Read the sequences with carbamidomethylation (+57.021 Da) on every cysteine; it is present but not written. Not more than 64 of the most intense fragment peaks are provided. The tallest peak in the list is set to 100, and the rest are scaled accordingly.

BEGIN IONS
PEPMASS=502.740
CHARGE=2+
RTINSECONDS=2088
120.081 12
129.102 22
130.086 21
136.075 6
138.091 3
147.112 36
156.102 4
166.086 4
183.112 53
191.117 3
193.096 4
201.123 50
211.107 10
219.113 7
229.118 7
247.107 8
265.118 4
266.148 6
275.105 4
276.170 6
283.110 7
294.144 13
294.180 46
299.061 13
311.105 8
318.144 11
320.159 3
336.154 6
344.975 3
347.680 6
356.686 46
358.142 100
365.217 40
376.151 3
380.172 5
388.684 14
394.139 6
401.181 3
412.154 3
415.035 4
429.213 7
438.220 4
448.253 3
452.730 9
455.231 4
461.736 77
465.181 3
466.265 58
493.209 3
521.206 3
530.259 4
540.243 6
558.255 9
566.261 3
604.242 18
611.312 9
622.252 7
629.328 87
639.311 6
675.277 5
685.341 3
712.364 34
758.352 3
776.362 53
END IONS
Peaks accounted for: b3-H2O 358.14, y5 629.33, y4 466.27, y6 776.36, a2 201.12, y2 294.18, y6-CH4SO 2+ 356.69, y3 365.22, y1 147.11, y6-CH4SO 712.36, y1-H2O 129.10, y1-NH3 130.09, y6 2+ 388.68, immonium F 120.08, int(YTA-H2O) 318.14, b2-H2O 211.11, y5-H2O 611.31, int(M(+15.99)Y) 311.11, int(YT-H2O) 247.11, int(M(+15.99)Y-CO) 283.11, b2 229.12, y7-H2O 2+ 429.21, b5-H2O 622.25, int(AF) 219.11, int(YTA) 336.15, y2-H2O 276.17, immonium Y 136.08, int(M(+15.99)YT-H2O) 394.14, y6-NH3 2+ 380.17, int(YT) 265.12, y7 2+ 438.22, int(AF-CO) 191.12, b4-H2O 521.21, int(M(+15.99)YT) 412.15, y4-H2O 448.25, y6-H2O 758.35, int(TAF) 320.16, b3 376.15
Likeliest peptide: EVM(+15.99)YTAFK
Chance of being right: 99%
Other possibilities: nothing close
Elemental formula: C46H69N9O14S
Theoretical neutral mass: 1003.4685 Da
Share of listed intensity explained: 74%
Order taken from the database: none

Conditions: The origin of the sample is Homo sapiens. Peptides were produced with trypsin as the protease. Fragmentation technique: HCD.